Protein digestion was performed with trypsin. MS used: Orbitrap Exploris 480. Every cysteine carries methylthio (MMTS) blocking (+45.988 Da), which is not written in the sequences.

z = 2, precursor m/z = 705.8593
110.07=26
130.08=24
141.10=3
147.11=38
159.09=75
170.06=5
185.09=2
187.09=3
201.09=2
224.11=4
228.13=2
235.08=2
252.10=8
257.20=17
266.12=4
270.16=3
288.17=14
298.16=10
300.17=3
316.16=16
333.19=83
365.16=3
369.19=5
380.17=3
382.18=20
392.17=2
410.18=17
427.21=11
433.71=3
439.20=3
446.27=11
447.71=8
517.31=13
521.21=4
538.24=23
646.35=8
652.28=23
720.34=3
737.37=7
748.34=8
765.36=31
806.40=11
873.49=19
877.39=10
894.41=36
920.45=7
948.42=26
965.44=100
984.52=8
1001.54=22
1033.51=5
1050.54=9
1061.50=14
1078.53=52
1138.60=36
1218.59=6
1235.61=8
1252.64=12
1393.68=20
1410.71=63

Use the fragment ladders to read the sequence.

With a charge of 2+, the precursor at m/z 705.8593 amounts to 1409.704 Da as a neutral molecule.

Reading from the C-terminal end, the y series starts at water plus a proton (19.018):
y1 147.11: +128.09 = K
y2 333.19: +186.08 = W
y3 446.27: +113.08 = L/I
y4 517.31: +71.04 = A
y5 646.35: +129.04 = E
y7 873.49: +227.14 = a gap that could be A + R, or L/I + N, or Q + V
y8 1001.54: +128.05 = Q
y9 1138.60: +137.06 = H
y10 1252.64: +114.04 = N
From the end of the y ladder to the whole peptide (MH+): 158.07 = a gap that could be A + S, or G + T

Reading from the N-terminal end, the b series starts at a proton (1.007):
b(n) 410.18: +409.17 = a stretch of undetermined residues
b(n) 538.24: +128.06 = Q
b(n) 652.28: +114.04 = N
b(n) 765.36: +113.08 = L/I
b(n) 894.41: +129.05 = E
b(n) 965.44: +71.03 = A
b(n) 1078.53: +113.09 = L/I
The gap from the last b ion to the whole peptide (MH+, less water) is 314.17, which corresponds to a gap that could be K + W

The steps fix (158.07 Da)NHQNLEALWK, where a mass stands for residues that they leave open. Leu and Ile weigh the same, so both are written L.

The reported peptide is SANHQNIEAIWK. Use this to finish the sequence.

158.07 = SA (calculated 158.069)
Whole peptide: calculated 1409.705 Da, measured 1409.704.

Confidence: confident
Explained peaks:
| m/z | ion |
|---|---|
| 110.07 | imm H |
| 130.08 | y(1)-NH3 |
| 147.11 | y(1) |
| 159.09 | imm W |
| 201.09 | int EA |
| 228.13 | int NI |
| 266.12 | int HQ |
| 300.17 | int IW |
| 316.16 | y(2)-NH3 |
| 333.19 | y(2) |
| 380.17 | int NHQ |
| 382.18 | a(4) |
| 392.17 | b(4)-H2O |
| 410.18 | b(4) |
| 439.20 | b(8)-NH3^2+ |
| 446.27 | y(3) |
| 447.71 | b(8)^2+ |
| 517.31 | y(4) |
| 521.21 | b(5)-NH3 |
| 538.24 | b(5) |
| 646.35 | y(5) |
| 652.28 | b(6) |
| 737.37 | a(7) |
| 748.34 | b(7)-NH3 |
| 765.36 | b(7) |
| 873.49 | y(7) |
| 877.39 | b(8)-NH3 |
| 894.41 | b(8) |
| 948.42 | b(9)-NH3 |
| 965.44 | b(9) |
| 984.52 | y(8)-NH3 |
| 1001.54 | y(8) |
| 1050.54 | a(10) |
| 1061.50 | b(10)-NH3 |
| 1078.53 | b(10) |
| 1138.60 | y(9) |
| 1235.61 | y(10)-NH3 |
| 1252.64 | y(10) |
| 1410.71 | prec |